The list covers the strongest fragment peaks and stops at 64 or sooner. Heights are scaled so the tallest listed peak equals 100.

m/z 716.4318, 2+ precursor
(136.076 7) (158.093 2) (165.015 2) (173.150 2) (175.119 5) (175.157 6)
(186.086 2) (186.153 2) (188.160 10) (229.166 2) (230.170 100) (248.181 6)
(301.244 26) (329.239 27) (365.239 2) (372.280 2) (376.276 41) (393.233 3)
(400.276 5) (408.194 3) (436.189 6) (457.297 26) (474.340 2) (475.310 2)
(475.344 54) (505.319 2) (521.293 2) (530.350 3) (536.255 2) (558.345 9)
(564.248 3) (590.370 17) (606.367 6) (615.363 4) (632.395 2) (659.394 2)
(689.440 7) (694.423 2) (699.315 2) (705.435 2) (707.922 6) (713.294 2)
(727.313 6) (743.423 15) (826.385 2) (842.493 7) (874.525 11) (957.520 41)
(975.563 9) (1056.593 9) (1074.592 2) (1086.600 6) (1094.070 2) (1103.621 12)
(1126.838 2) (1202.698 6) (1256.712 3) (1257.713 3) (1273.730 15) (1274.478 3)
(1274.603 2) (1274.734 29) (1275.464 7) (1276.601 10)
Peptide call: (tmt)-VQTGQVDVK(tmt) (very high)
PTMs: a TMT 6/10/11-plex tag on the N-terminus and a TMT 6/10/11-plex tag on K9 | Calculated monoisotopic mass: 1430.8499 Da | Mass error: -0.6 ppm | Share of listed intensity explained: 70% | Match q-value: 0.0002 | Protein's organism: Homo sapiens | Precursor neutral mass: 1430.849 Da | Order not fixed by the main ion series: none
Assignments: 376.28 = y1 +K(tmt); 475.34 = y2 +V; 590.37 = y3 +D; 689.44 = y4 +V; 874.53 = y6 +GQ; 975.56 = y7 +T; 1103.62 = y8 +Q; 329.24 = b1 +(tmt)-V; 457.30 = b2 +Q; 558.35 = b3 +T; 615.36 = b4 +G; 743.42 = b5 +Q; 842.49 = b6 +V; 957.52 = b7 +D; 1056.59 = b8 +V; 1086.60 = y8-NH3; 301.24 = a1; 530.35 = a3; 707.92 = p-NH3²⁺; 158.09 = GQ-CO internal; 186.09 = GQ internal; 230.17 = cleaved tag

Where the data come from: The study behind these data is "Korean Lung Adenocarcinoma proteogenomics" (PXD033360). In terms of species, the sample is from Homo sapiens. Proteogenomic study of lung adenocarcinoma in never-smokers lacking EGFR and ALK alterations, integrating genome, transcriptome and TMT-based proteome and phosphoproteome of tumors and adjacent normal tissue. Tumors were classified into proliferation, immune, angiogenesis and metabolism subgroups with distinct outcomes. Each run is one high-pH fraction of a TMT 10-plex set mixing several patients' samples. Experimental condition: material: lung tissue; clinical group: never-smoker lung adenocarcinoma without EGFR or ALK alteration; extract: tryptic peptides, high-pH reversed-phase fraction, global proteome; fraction: 17. The sample was digested using trypsin. Instrument: Q Exactive, HCD.